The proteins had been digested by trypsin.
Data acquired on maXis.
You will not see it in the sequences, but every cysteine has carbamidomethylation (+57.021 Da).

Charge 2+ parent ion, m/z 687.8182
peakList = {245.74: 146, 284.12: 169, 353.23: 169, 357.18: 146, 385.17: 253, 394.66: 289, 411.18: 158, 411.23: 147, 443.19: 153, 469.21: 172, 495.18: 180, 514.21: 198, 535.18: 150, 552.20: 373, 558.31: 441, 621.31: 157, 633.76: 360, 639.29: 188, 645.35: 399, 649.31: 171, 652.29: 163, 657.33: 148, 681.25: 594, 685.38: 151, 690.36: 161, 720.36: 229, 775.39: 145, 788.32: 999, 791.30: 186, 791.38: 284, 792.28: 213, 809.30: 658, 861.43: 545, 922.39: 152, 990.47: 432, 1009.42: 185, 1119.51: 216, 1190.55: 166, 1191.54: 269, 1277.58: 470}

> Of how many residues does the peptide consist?
12 amino acid residues.

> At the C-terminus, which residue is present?
It is arginine (R).

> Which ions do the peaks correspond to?
a4 = 357.18, b4 = 385.17, b5 = 514.21, y4 = 558.31, y11^2+ = 639.29, y5 = 645.35, y7 = 861.43, y8 = 990.47, y9 = 1119.51, y10 = 1190.55, y11 = 1277.58

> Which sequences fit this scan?
1. PSAEESESHFVR | 99%

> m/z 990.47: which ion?
The peak at m/z 990.47 is the ion y8, which here means the last 8 residues (ESESHFVR), charge 1+.

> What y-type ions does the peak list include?
y4, y5, y7, y8, y9, y10 and y11.

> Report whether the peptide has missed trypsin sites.
The peptide contains none.

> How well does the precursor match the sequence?
+0.5 ppm, based on a calculated m/z of 687.8179.